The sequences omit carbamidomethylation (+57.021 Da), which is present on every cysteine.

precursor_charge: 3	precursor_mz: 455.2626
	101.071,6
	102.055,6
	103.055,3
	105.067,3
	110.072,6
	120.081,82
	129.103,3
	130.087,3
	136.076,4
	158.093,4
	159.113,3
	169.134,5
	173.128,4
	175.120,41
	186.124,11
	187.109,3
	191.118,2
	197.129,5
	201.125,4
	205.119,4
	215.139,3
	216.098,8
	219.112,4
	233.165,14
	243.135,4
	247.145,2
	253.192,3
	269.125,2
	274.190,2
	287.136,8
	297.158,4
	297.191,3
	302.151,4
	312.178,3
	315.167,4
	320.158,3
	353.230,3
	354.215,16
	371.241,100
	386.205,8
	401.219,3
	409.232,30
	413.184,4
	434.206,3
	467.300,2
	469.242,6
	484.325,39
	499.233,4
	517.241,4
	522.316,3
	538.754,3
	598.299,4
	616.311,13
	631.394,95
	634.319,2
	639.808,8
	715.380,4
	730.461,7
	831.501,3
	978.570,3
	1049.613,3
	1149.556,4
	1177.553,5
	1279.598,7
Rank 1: VSQAFTVFLPVR
Confidence in the match: near certain
Mods: none | Chemical formula: C65H102N16O16 | Backbone bonds with an ion: 10 of 11 | Observed mass: 1362.766 Da
Ions assigned: {"y3": 371.241, "y5": 631.394, "imm. F": 120.081, "y1": 175.120, "y4": 484.325, "y3-NH3": 354.215, "b6-H2O": 616.311, "y3++": 186.124, "internal SQ": 216.098, "internal SQA": 287.136, "b4": 386.205, "y6": 730.461, "imm. Q": 101.071, "internal PV": 197.129, "internal PV-CO": 169.134, "internal AFT-H2O": 302.151, "y1-NH3": 158.093, "b7-H2O": 715.380, "internal TV": 201.125, "b3": 315.167, "internal AF": 219.112, "b3-H2O": 297.158, "internal TV-CO": 173.128, "b2": 187.109, "a2": 159.113, "y7": 831.501, "y9": 1049.613, "internal AFT": 320.158, "y3-H2O": 353.230, "y8": 978.570, "internal SQAF": 434.206, "internal AF-CO": 191.118, "internal SQA-H2O": 269.125, "y2": 274.190, "b6": 634.319, "internal VF": 247.145, "y4-NH3": 467.300}

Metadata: The material is from Enterobacter cloacae. Recorded for this sample: strain: ATCC 23355; material: cell lysate; extract: streptavidin enrichment of click-labelled proteins. The sample was digested using trypsin. The instrument in this experiment was Q Exactive Plus. The software merged each recognised isotope cluster into one peak at charge 1.